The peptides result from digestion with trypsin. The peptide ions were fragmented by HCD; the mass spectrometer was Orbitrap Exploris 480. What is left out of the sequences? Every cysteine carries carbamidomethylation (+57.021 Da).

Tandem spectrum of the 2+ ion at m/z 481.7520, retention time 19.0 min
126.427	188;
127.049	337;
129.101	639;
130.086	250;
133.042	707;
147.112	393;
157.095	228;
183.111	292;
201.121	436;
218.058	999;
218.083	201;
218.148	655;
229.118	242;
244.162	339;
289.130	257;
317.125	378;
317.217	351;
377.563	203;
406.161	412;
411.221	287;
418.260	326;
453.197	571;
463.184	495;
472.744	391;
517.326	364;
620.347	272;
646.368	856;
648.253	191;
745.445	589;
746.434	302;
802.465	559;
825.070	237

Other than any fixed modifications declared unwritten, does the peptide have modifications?
No, there is none to report.

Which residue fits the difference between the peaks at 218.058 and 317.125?
They sit 99.067 apart, and that matches valine (V) (residue mass 99.068).

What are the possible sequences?
CGVEVTVAK (confidence 0.99)

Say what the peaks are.
y1-H2O (129.101); y1-NH3 (130.086); a1 (133.042); y1 (147.112); int(GV) (157.095); y2-NH3 (201.121); b2 (218.058); y2 (218.148); int(VE) (229.118); a3 (289.130); b3 (317.125); y3 (317.217); y4 (418.260); precursor-H2O²⁺ (472.744); y5 (517.326); y6 (646.368); y7 (745.445); y8 (802.465)

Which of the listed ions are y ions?
y1, y2, y3, y4, y5, y6, y7 and y8.

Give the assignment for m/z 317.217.
The peak at m/z 317.217 belongs to y3, i.e. the last 3 residues (VAK), charge 1+.

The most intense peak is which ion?
m/z 218.058 is identified as b2, representing the first 2 residues (CG), charge 1+.